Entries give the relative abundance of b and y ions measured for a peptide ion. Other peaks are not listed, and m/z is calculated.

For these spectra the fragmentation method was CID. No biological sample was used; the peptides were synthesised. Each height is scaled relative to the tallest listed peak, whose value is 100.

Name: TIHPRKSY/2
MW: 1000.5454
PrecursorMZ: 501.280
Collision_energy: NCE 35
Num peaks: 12
182.081 1 y1+
215.139 2 b2+
303.180 1 b5++
352.198 27 b3+
367.227 5 b6++
394.214 100 y6++
410.743 5 b7++
450.756 1 y7++
553.309 2 y4+
605.352 2 b5+
650.362 57 y5+
787.421 17 y6+

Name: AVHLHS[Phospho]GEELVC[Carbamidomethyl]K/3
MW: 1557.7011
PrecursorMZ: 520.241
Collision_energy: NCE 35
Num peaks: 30
147.113 4 y1+
171.113 10 b2+
260.152 10 y4++
279.661 18 b5++
307.143 39 y2+
308.172 22 b3+
324.673 2 y5++
363.160 6 b6++
389.194 10 y6++
391.671 12 b7++
406.212 41 y3+
417.705 4 y7++
421.256 12 b4+
456.192 86 b8++
501.204 8 y8++
558.315 12 b5+
569.734 14 y9++
577.255 65 b10++
626.790 51 b11++
648.339 55 y5+
694.805 100 y11++
706.805 18 b12++
725.313 6 b6+
744.339 2 y12++
777.381 6 y6+
782.335 4 b7+
834.403 10 y7+
911.377 10 b8+
1001.401 4 y8+
1040.420 6 b9+

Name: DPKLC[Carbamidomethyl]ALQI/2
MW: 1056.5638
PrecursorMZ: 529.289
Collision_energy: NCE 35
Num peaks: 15
260.160 9 y2+
341.182 5 b3+
343.171 2 b6++
373.245 4 y3+
399.713 13 b7++
444.282 4 y4+
454.266 11 b4+
463.742 100 b8++
471.776 10 y8++
604.312 4 y5+
614.297 8 b5+
685.334 10 b6+
717.396 3 y6+
798.418 26 b7+
926.476 11 b8+

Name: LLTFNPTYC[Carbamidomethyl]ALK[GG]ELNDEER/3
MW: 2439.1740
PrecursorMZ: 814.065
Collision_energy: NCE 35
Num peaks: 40
304.162 6 y2+
328.223 7 b3+
331.641 1 y5++
388.183 2 y6++
433.204 6 y3+
452.704 1 y7++
475.292 3 b4+
548.231 11 y4+
573.773 15 y8++
589.334 14 b5+
630.315 8 y9++
662.274 28 y5+
665.833 8 y10++
686.387 3 b6+
745.849 14 y11++
768.898 8 b12++
775.358 22 y6+
787.435 9 b7+
827.380 7 y12++
833.419 2 b13++
877.904 12 y13++
889.961 3 b14++
904.401 22 y7+
926.431 100 y14++
946.982 3 b15++
950.498 5 b8+
983.452 50 y15++
1004.496 2 b16++
1056.986 65 y16++
1069.017 3 b17++
1107.510 71 y17++
1110.529 1 b9+
1133.538 2 b18++
1146.539 8 y8+
1164.052 7 y18++
1181.566 2 b10+
1259.623 2 y9+
1294.650 3 b11+
1330.660 1 y10+
1490.690 2 y11+

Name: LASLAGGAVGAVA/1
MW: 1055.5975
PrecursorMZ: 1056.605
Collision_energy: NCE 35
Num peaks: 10
601.330 4 y8+
641.362 5 b8+
672.367 1 y9+
740.430 16 b9+
785.452 3 y10+
797.452 7 b10+
868.489 39 b11+
872.484 3 y11+
943.521 2 y12+
967.557 100 b12+

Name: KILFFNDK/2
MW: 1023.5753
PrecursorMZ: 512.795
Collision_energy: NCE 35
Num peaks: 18
147.113 1 y1+
242.186 8 b2+
262.140 3 y2+
325.207 1 b5++
355.270 7 b3+
376.183 4 y3+
382.229 3 b6++
392.205 1 y6++
439.742 1 b7++
448.747 3 y7++
502.339 6 b4+
523.251 9 y4+
649.407 3 b5+
670.320 31 y5+
763.450 3 b6+
783.404 100 y6+
878.477 14 b7+
896.488 63 y7+

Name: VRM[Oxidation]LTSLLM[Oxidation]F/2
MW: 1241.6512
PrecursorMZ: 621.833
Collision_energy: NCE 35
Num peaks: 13
313.122 28 y2+
403.212 1 b3+
409.234 1 b7++
426.206 15 y3+
465.776 9 b8++
516.296 11 b4+
539.290 100 y4+
704.376 7 b6+
727.370 5 y6+
817.460 25 b7+
930.544 56 b8+
987.489 2 y8+
1077.579 4 b9+

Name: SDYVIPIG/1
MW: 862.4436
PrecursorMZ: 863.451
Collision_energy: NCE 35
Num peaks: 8
286.176 12 y3+
366.130 12 b3+
399.260 4 y4+
465.198 40 b4+
578.282 100 b5+
661.392 1 y6+
675.335 6 b6+
788.419 23 b7+

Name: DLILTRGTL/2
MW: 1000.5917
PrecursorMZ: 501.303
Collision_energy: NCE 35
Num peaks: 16
229.118 38 b2+
233.150 2 y2+
290.171 5 y3+
342.202 50 b3+
387.248 32 y7++
435.756 31 b8++
443.790 1 y8++
446.272 10 y4+
455.286 22 b4+
547.320 43 y5+
556.334 6 b5+
660.404 100 y6+
712.435 14 b6+
769.457 3 b7+
773.488 36 y7+
870.504 25 b8+